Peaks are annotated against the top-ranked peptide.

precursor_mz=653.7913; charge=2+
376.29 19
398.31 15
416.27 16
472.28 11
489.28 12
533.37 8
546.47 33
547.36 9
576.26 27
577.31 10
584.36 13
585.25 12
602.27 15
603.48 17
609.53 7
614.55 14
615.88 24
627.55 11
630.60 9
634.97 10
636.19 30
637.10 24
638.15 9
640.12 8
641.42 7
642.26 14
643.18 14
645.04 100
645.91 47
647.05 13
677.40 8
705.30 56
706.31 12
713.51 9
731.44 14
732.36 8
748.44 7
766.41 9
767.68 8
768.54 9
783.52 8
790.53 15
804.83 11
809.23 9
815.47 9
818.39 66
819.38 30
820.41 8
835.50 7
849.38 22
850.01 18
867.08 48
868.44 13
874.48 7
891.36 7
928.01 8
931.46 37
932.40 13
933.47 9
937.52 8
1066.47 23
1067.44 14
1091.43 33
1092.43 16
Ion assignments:
mz,ion
376.29,b(3)
416.27,y(4)
472.28,b(4)-NH3
489.28,b(4)
546.47,y(9) 2+
576.26,y(5)
577.31,y(5) isotope
584.36,b(5)-H2O
602.27,b(5)
603.48,y(10) 2+
645.04,parent-H2O 2+
705.30,y(6)
706.31,y(6) isotope
731.44,b(6)
732.36,b(6) isotope
818.39,y(7)
819.38,y(7) isotope
874.48,b(7)-NH3
891.36,b(7)
931.46,y(8)
932.40,y(8) isotope
1091.43,y(9)
1092.43,y(9) isotope
Proposed peptide: TNC(+57.02)ILEC(+57.02)GPDK (confidence 99%)
Molecular formula: C52H87N15O20S2; Calculated monoisotopic mass: 1305.5693 Da; Intensity explained: 50%; Neutral mass: 1305.568 Da; Order not shown by the fragments: G8-K11

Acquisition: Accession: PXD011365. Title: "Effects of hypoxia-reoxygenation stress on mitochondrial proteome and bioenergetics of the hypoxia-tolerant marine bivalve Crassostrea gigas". The material is from Magallana gigas. Experimental condition: material: gill mitochondria; extract: phosphoprotein-enriched mitochondrial proteins. Protein digestion was performed with trypsin. Low-resolution MS/MS; allow 0.5 m/z on fragment masses.